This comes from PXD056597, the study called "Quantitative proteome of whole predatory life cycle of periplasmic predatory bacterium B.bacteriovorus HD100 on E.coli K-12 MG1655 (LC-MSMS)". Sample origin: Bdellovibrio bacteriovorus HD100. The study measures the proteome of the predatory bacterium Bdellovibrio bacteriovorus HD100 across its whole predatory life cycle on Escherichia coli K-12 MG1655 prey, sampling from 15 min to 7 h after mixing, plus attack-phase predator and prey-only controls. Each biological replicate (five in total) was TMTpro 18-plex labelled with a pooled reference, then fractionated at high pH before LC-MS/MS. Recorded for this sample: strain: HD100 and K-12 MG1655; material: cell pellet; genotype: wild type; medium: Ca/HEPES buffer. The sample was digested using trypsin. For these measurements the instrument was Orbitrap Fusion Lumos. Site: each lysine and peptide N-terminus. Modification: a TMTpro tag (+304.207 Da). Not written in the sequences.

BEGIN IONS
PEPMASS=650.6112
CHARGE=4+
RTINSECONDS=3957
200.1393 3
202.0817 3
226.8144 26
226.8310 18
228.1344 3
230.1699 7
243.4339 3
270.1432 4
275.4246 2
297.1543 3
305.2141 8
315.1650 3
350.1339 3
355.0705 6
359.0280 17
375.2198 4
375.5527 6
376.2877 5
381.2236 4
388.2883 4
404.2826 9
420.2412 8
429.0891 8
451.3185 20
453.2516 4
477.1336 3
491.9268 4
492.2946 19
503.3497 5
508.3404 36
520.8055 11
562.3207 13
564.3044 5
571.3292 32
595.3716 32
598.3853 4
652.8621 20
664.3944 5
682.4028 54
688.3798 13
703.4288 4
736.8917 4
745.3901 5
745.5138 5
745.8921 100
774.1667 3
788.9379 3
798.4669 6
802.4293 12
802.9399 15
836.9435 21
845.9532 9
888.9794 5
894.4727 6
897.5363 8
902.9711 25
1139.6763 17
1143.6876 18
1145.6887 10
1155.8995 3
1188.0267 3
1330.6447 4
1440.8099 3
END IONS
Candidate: DMKGTYADLSNISSGK 99%
Modified residues: only the fixed ones; Chemical formula: C94[13C]21H190N22[15N]6O36S; Precursor mass error: +0.5 ppm; Intensity explained: 63%; Bonds covered: 14 of 15; From protein: Probable cytosol aminopeptidase (pepA, Q6MH10); Protein's organism: Bdellovibrio bacteriovorus; Observed mass: 2598.416 Da; Order not shown by the fragments: M2-K3
Peak assignments: 745.8921 (b8++); 682.4028 (y4); 508.3404 (y2); 595.3716 (y3); 571.3292 (b5++); 902.9711 (b11++); 836.9435 (b10-H2O++); 451.3185 (y1); 652.8621 (b6++); 492.2946 (b3++); 688.3798 (b7++); 562.3207 (b5-H2O++); 802.4293 (b9++); 520.8055 (b4++); 845.9532 (b10++); 420.2412 (b1); 305.2141 (cleaved tag); 664.3944 (y4-H2O); 736.8917 (b8-H2O++); 228.1344 (int(NI)); 315.1650 (int(LSN)); 350.1339 (int(YAD)); 200.1393 (int(NI-CO)); 202.0817 (int(SN)); 297.1543 (int(LSN-H2O))